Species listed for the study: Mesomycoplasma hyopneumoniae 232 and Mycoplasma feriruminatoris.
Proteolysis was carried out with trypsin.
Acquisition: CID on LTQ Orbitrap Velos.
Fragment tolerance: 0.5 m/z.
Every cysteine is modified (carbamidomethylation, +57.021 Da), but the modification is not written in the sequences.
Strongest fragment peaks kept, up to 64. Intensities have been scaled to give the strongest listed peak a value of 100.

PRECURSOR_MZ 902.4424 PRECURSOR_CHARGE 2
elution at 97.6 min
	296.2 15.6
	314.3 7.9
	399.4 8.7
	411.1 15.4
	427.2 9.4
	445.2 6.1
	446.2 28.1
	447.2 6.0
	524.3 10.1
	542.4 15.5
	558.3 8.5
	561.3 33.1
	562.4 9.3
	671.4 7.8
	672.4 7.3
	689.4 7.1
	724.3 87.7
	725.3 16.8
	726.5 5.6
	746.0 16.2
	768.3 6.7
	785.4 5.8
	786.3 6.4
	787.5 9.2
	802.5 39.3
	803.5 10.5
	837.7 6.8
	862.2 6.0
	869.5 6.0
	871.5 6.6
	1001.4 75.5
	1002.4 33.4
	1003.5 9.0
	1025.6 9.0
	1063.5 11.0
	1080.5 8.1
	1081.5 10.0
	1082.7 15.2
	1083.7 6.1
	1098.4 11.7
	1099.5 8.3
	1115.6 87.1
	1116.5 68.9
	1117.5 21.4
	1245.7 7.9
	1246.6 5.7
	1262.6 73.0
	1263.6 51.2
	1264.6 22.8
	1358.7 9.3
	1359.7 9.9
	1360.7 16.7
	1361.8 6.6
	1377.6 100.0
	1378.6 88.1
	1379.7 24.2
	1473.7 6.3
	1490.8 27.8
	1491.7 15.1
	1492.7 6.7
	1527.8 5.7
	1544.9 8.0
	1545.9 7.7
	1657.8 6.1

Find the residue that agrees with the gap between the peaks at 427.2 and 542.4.
The difference is 115.2, which corresponds to aspartate (D), residue mass 115.0.

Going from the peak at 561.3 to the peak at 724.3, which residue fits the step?
Spacing 163.0 -> tyrosine (Y), residue mass 163.1.

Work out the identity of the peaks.
446.2 y4; 561.3 y5 +D; 724.3 y6 +Y; 1001.4 y8 +NY; 1115.6 y9 +N; 558.3 y9 2+; 1262.6 y10 +F; 1377.6 y11 +D; 1490.8 y12 +L; 746.0 y12 2+; 802.5 y13 2+ +L; 314.3 b3 +LSL; 427.2 b4 +L; 542.4 b5 +D; 689.4 b6 +F; 1080.5 b9 +NNY; 1358.7 b11 +YD; 1544.9 b13 +GE; 1657.8 b14 +I; 869.5 y7-H2O; 1245.7 y10-NH3; 1359.7 y11-H2O; 1473.7 y12-NH3; 296.2 b3-H2O; 524.3 b5-H2O; 671.4 b6-H2O; 785.4 b7-H2O; 786.3 b7-NH3; 1063.5 b9-NH3; 1527.8 b13-NH3; 399.4 a4; 447.2 y4 M+1; 562.4 y5 M+1; 725.3 y6 M+1; 1002.4 y8 M+1; 1116.5 y9 M+1; 1246.6 y10-NH3 M+1; 1263.6 y10 M+1; 1378.6 y11 M+1; 1491.7 y12 M+1; 1545.9 b13 M+1

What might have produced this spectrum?
LSLLDFNNYYDGEIK
Confidence: secure, 99%
Close rivals: none in contention

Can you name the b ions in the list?
b3, b4, b5, b6, b9, b11, b13 and b14.

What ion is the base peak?
Ion y11 is the peak at m/z 1377.6: the last 11 residues (DFNNYYDGEIK), charge 1+.

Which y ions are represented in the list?
y4, y5, y6, y8, y9, y10, y11, y12 and y13.